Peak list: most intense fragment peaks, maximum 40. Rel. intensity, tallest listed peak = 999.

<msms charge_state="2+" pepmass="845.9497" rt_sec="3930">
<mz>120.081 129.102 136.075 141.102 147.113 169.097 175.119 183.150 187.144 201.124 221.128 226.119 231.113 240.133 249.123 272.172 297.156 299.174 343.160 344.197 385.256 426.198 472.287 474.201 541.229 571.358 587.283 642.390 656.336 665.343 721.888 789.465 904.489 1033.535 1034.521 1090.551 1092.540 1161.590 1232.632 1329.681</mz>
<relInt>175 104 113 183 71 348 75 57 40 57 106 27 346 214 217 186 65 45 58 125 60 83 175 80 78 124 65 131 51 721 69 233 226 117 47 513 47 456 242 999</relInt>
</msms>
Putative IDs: {"FTIPAAGEDFAVSLPR": "90%"}
Calculated mass: 1689.8726 Da
Matched intensity: 89%
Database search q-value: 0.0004
Neutral mass: 1689.885 Da
Residues whose order the peaks leave open: F1-T2
Identified fragments: 120.081 imm F; 141.102 internal PA-CO; 169.097 internal PA; 175.119 y1; 201.124 internal SL; 221.128 a2; 231.113 b2-H2O; 240.133 internal PAA; 249.123 b2; 272.172 y2; 297.156 internal PAAG; 344.197 b3-H2O; 385.256 y3; 426.198 internal PAAGE; 472.287 y4; 541.229 internal PAAGED; 571.358 y5; 642.390 y6; 656.336 y13-H2O^2; 665.343 y13^2; 721.888 y14^2; 789.465 y7; 904.489 y8; 1033.535 y9; 1090.551 y10; 1161.590 y11; 1232.632 y12; 1329.681 y13

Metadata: The proteins had been digested by trypsin. Fragmented by HCD.